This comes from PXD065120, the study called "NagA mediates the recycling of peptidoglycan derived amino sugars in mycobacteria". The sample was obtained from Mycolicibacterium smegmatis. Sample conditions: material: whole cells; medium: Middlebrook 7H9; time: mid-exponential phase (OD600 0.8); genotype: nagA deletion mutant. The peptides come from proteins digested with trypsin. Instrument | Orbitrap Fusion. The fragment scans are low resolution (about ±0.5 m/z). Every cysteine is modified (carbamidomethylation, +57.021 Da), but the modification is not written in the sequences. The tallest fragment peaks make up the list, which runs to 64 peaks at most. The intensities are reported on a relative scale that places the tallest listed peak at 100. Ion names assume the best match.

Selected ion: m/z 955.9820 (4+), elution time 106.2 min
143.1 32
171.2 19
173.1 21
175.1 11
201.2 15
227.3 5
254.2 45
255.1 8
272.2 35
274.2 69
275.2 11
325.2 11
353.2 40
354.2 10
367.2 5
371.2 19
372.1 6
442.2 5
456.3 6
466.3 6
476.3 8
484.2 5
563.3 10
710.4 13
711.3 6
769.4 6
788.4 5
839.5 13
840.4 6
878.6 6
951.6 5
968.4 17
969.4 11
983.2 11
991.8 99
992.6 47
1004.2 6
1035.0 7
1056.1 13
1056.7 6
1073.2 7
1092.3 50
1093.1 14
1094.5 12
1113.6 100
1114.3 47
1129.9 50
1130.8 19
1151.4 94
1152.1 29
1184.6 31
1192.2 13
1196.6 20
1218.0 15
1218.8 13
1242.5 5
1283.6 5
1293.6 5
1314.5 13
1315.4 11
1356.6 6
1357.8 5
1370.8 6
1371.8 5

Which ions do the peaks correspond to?
175.1 y(1); 274.2 y(2); 476.3 y(4); 563.3 y(5); 710.4 y(6); 839.5 y(7); 968.4 y(8); 878.6 y(14)^2+; 991.8 y(16)^2+; 1192.2 y(20)^2+; 1056.1 y(27)^3+; 1094.5 y(28)^3+; 1113.6 y(29)^3+; 1151.4 y(30)^3+; 171.2 b(2); 272.2 b(3); 371.2 b(4); 484.2 b(5); 1314.5 b(24)^2+; 1370.8 b(25)^2+; 254.2 b(3)-H2O; 353.2 b(4)-H2O; 466.3 b(5)-H2O; 143.1 a(2); 456.3 a(5); 354.2 b(4)-H2O 13C; 372.1 b(4) 13C; 711.3 y(6) 13C; 840.4 y(7) 13C; 969.4 y(8) 13C

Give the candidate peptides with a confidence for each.
GITVLGDRPPM[Oxidation]VSVTNADPERIYELLEEFSSDVR, 99%

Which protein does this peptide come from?
Fatty acid synthase (MSMEI_4637, I7GCU8), residues 197 to 230.

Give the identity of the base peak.
The ion observed at m/z 1113.6 is y(29)^3+. It represents the last 29 residues (GDRPPMVSVTNADPERIYELLEEFSSDVR), charge 3+.